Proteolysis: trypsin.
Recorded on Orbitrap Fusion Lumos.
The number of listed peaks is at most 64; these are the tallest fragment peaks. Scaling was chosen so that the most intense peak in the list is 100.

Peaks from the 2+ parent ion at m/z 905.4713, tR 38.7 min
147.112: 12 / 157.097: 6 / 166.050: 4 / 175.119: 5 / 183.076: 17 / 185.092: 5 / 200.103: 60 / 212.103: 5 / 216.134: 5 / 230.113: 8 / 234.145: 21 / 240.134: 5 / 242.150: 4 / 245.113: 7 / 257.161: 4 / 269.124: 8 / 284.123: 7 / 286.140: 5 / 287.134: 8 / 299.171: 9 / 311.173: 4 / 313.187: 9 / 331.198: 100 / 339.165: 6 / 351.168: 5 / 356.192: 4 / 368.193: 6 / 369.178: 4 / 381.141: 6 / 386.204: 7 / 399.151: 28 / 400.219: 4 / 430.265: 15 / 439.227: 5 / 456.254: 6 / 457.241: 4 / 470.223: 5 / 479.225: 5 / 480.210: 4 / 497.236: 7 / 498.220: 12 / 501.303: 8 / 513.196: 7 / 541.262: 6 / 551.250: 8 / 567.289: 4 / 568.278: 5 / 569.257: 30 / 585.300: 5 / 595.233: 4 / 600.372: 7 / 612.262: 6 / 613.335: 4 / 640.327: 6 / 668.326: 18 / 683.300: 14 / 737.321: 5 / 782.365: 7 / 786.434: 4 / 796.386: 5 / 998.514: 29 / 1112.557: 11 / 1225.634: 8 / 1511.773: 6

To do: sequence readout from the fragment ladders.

Precursor m/z 905.4713 at 2+ works out to 1808.928 Da neutral mass.

y ions in order from the C-terminus, measured from water plus a proton (19.018):
y1 147.112: +128.094 = K
y2 234.145: +87.033 = S
y3 331.198: +97.053 = P
y4 430.265: +99.067 = V
y5 501.303: +71.038 = A
y6 600.372: +99.069 = V
y(n) 786.434: +186.062 = maybe W, or A + D, or E + G; order not shown
y(n) 998.514: +212.080 = maybe D + P; order not shown
y(n) 1112.557: +114.043 = N
y(n) 1225.634: +113.077 = L/I
y(n) 1511.773: +286.139 = an unread stretch
MH+ - last y ion: 298.16 = an unread stretch

b fragments, read from the N-terminus, starting with one proton (1.007):
b2 200.103: +199.096 = maybe A + Q; order not shown
b3 299.171: +99.068 = V
b4 356.192: +57.021 = G
b5 457.241: +101.049 = T
b6 585.300: +128.059 = Q

Result: [199.096 Da]VGTQLN[212.080 Da][186.062 Da]VAVPSK, incomplete where a mass is shown. Read L as L or I.

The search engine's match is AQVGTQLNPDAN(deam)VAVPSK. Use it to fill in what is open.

AQ weighs 199.096, for the gap of 199.096.
PD weighs 212.080, for the gap of 212.080.
AN(deam) weighs 186.064, for the gap of 186.062.
Total: 1808.927 Da calculated, 1808.928 Da from the precursor.

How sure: very likely
Peak identities: [(331.198, "y(3)"), (200.103, "b(2)"), (569.257, "int(PDAN(deam)VA)"), (998.514, "y(10)"), (399.151, "int(PDAN(deam))"), (234.145, "y(2)"), (183.076, "b(2)-NH3"), (430.265, "y(4)"), (147.112, "y(1)"), (498.220, "int(PDAN(deam)V)"), (1112.557, "y(11)"), (313.187, "y(3)-H2O"), (299.171, "b(3)"), (287.134, "int(GTQ)"), (501.303, "y(5)"), (230.113, "int(TQ)"), (269.124, "int(GTQ-H2O)"), (1225.634, "y(12)"), (284.123, "int(PDA)"), (600.372, "y(6)"), (386.204, "int(QVGT)"), (157.097, "int(VG)"), (339.165, "b(4)-NH3"), (1511.773, "y(15)"), (216.134, "y(2)-H2O"), (568.278, "b(6)-NH3"), (185.092, "int(PS)"), (585.300, "b(6)"), (212.103, "int(NP)"), (439.227, "b(5)-H2O"), (286.140, "int(AN(deam)V)"), (356.192, "b(4)"), (567.289, "b(6)-H2O"), (786.434, "y(8)"), (457.241, "b(5)"), (400.219, "int(GTQL)"), (242.150, "int(QL)")]